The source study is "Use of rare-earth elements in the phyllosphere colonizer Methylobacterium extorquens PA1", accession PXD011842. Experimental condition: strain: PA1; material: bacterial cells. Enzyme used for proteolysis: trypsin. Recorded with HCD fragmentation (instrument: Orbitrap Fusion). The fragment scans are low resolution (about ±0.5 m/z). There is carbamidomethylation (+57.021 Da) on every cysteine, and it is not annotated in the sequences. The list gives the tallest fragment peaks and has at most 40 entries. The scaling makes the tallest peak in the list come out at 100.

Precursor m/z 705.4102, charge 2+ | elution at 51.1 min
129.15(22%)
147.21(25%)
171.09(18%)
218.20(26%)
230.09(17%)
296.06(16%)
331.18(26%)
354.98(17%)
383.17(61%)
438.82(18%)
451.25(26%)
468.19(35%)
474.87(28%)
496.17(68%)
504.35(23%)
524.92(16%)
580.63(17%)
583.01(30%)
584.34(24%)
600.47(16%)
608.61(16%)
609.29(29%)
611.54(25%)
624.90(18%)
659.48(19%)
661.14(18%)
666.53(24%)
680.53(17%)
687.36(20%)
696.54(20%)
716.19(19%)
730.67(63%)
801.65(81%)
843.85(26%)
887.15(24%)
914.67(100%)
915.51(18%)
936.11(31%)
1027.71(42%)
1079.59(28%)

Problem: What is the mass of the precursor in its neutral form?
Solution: From (m/z − 1.00728) × 2 we get 1408.806 Da.

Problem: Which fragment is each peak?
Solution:
- y1-H2O, 129.15
- y1, 147.21
- b2-H2O, 171.09
- y2 or a3, 218.20
- y3, 331.18
- b4, 383.17
- b5, 496.17
- y12++, 583.01
- b6, 609.29
- y13++, 611.54
- y7, 659.48
- b7, 680.53
- parent-H2O++, 696.54
- y8, 730.67
- y9, 801.65
- y10, 914.67
- y10 isotope, 915.51
- y11, 1027.71
- b12, 1079.59

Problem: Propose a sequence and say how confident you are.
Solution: STGHILAAASGLIAK [very high]